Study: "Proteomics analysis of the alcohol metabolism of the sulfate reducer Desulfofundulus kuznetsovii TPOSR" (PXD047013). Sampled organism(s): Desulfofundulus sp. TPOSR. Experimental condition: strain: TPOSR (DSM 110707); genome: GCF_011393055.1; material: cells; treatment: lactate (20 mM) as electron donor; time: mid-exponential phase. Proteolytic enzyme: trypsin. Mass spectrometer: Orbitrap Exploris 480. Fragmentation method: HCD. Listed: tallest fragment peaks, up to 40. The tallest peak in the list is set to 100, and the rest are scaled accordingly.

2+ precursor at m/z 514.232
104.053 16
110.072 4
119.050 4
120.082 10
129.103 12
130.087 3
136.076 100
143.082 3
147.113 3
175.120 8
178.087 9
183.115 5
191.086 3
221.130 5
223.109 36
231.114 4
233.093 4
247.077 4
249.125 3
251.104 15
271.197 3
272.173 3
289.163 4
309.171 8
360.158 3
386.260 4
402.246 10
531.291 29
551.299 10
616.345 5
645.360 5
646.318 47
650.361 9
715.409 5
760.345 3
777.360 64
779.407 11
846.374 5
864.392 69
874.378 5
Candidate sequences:
1. YSMDELNR | very strong, 99%
PTMs: none
Monoisotopic mass: 1026.4440 Da
Explained intensity: 74%
Bond coverage: 7 of 7
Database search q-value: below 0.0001
Order taken from the database: none
Peak assignments:
104.053 16 imm M
110.072 4 none
119.050 4 none
120.082 10 none
129.103 12 none
130.087 3 none
136.076 100 imm Y
143.082 3 none
147.113 3 none
175.120 8 y1
178.087 9 none
183.115 5 none
191.086 3 none
221.130 5 none
223.109 36 a2
231.114 4 none
233.093 4 b2-H2O
247.077 4 internal-MD
249.125 3 none
251.104 15 b2
271.197 3 none
272.173 3 none
289.163 4 y2
309.171 8 none
360.158 3 none
386.260 4 none
402.246 10 y3
531.291 29 y4
551.299 10 none
616.345 5 none
645.360 5 none
646.318 47 y5
650.361 9 none
715.409 5 none
760.345 3 none
777.360 64 y6
779.407 11 none
846.374 5 y7-H2O
864.392 69 y7
874.378 5 none